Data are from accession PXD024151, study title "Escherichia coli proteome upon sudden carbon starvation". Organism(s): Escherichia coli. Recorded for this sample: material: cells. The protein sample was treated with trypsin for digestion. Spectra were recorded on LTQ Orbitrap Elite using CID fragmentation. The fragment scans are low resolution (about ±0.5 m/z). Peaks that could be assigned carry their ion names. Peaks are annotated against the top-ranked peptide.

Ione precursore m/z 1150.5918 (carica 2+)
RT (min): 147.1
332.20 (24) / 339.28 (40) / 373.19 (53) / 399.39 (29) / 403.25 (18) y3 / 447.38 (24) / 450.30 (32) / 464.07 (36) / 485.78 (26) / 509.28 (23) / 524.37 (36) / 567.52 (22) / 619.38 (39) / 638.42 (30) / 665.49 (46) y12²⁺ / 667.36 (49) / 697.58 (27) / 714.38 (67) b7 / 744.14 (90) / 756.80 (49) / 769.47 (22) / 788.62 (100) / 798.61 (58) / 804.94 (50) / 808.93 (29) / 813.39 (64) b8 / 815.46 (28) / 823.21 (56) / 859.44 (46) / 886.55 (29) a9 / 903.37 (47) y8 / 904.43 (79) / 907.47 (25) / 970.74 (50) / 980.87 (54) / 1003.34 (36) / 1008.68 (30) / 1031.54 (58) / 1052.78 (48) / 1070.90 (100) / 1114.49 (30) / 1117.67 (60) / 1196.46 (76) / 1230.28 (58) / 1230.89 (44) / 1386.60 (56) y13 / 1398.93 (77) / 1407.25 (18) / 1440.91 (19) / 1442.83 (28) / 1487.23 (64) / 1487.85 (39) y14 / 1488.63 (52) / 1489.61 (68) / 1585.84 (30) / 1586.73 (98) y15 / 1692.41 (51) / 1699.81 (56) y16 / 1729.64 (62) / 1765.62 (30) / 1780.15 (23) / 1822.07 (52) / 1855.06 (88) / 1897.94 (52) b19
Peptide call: ELGFPGLVTGVLDVDGNVDMPR (0.99)
Modifications: none; Molecular formula: C101H162N26O33S; Matched intensity: 19%; Protein: PF03932 family protein CutC (cutC, P67826); Species: Escherichia coli